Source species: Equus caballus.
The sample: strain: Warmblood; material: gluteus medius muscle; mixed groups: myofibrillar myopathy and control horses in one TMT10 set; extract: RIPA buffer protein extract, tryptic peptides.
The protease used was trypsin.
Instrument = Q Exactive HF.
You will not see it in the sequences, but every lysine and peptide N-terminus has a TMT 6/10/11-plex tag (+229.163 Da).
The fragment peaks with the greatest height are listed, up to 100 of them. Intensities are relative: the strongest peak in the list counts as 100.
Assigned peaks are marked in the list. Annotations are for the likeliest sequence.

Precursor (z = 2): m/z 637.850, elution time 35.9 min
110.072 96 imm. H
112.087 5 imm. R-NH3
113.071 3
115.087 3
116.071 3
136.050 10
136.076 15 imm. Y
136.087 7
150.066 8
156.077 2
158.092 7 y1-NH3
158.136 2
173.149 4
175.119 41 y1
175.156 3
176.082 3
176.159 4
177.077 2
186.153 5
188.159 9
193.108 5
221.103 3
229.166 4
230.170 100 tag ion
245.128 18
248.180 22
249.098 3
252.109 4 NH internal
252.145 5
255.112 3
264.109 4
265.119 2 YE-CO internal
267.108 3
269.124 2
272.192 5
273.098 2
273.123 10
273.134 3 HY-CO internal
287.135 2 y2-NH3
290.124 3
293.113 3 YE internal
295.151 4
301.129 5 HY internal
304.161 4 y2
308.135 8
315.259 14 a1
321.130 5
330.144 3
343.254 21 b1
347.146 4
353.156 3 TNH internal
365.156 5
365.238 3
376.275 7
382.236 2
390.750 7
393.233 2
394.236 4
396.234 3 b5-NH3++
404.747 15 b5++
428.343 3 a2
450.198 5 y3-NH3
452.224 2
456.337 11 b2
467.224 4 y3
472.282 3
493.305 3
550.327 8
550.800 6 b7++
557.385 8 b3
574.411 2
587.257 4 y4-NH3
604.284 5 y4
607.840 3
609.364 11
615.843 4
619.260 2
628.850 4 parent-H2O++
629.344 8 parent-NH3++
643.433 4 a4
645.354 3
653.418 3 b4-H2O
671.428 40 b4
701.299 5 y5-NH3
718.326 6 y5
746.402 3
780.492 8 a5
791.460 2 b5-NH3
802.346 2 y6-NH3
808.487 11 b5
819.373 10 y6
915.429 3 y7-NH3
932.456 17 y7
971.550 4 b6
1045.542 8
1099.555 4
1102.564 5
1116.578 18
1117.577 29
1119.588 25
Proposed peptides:
  LLTNHYER	99%
Mods: only the fixed ones | Chemical formula: C54[13C]4H92N15[15N]O16 | Bonds covered: 7 of 7 | Order not fixed by the main ion series: none